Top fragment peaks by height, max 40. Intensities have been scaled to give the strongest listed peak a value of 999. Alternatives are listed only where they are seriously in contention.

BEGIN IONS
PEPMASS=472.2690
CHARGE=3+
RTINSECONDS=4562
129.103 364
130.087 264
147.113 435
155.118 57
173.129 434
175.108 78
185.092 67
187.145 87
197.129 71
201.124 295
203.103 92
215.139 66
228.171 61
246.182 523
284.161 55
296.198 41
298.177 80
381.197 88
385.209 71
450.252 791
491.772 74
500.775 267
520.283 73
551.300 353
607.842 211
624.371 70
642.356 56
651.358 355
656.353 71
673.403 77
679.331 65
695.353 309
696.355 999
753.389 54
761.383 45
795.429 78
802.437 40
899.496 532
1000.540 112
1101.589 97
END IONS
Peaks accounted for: 147.113 y1; 673.403 y5; 802.437 y6; 899.496 y7; 450.252 y7^2+; 1000.540 y8; 500.775 y8^2+; 1101.589 y9; 551.300 y9^2+; 607.842 y10^2+; 651.358 y11^2+; 201.124 b2; 129.103 y1-H2O; 130.087 y1-NH3; 491.772 y8-H2O^2+; 642.356 y11-H2O^2+; 296.198 b3-H2O; 173.129 a2; 175.108 TT-CO internal; 185.092 TT-H2O internal; 187.145 IT-CO internal; 197.129 IT-H2O internal; 203.103 TT internal; 215.139 IT internal; 753.389 PEQRIE internal
Best candidate: LSITTPEQRIEK (high, 99%)
Mods: none | Intensity explained: 67% | Source protein: Coxsackievirus and adenovirus receptor homolog (Cxadr, P97792) | Residues: 20-31 | Neutral mass: 1413.785 Da | Peptide ends: one end was not made by the enzyme

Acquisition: Sample species: Mus musculus. Experimental condition: material: primary hepatocytes; genotype: liver-specific Cluh knockout. Digested with trypsin. The measurements used Q Exactive as the mass spectrometer and HCD for fragmentation.